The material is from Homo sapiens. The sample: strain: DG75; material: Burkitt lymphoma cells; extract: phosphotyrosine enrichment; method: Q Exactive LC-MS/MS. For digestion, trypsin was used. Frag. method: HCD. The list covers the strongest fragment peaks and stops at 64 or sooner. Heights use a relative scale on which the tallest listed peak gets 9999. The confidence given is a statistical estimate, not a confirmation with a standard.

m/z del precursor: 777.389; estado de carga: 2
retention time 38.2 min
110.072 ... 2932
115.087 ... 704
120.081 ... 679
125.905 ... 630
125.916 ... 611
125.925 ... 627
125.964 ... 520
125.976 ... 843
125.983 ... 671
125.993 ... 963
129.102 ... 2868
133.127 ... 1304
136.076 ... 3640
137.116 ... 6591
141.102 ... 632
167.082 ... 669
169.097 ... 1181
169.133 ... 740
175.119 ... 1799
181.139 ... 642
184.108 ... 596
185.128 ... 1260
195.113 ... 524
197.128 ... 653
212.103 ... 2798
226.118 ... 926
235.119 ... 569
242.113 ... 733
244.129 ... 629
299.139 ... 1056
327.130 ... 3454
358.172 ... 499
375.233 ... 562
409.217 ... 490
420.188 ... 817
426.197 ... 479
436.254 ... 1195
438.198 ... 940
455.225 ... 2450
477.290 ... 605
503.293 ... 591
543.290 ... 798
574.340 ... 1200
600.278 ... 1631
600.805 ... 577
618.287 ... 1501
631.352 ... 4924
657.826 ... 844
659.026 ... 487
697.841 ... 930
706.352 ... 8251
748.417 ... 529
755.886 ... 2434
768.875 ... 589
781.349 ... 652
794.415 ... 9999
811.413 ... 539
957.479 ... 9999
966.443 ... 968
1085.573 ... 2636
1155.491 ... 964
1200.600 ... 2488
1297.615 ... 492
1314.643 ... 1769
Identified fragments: 175.119 = y1 +R, 375.233 = y3 +TV, 503.293 = y4 +Q, 631.352 = y6 +GA, 794.415 = y7 +Y, 957.479 = y8 +Y, 1085.573 = y9 +K, 543.290 = y9^2, 1200.600 = y10 +D, 600.805 = y10^2, 1314.643 = y11 +N, 657.826 = y11^2, 706.352 = y12^2 +P, 1297.615 = y11-NH3, 697.841 = y12-NH3^2, 115.087 = a1, 768.875 = p-NH3^2, 184.108 = int. PN-CO, 212.103 = int. PN, 244.129 = int. DK, 327.130 = int. PND, 358.172 = int. NDK, 420.188 = int. YGAQ, 455.225 = int. PNDK, 618.287 = int. PNDKY, 781.349 = int. PNDKYY, 136.076 = immonium Y
Peptide: (carb)-VPNDKYYGAQTVR (confidence 99%)
Mods: carbamylation on the N-terminus
Bonds covered: 10 of 12
Protein: Fumarate hydratase, mitochondrial (FH, P07954)
Organism: Homo sapiens
Measured neutral mass: 1552.763 Da
Order not shown by the fragments: G8-A9, T11-V12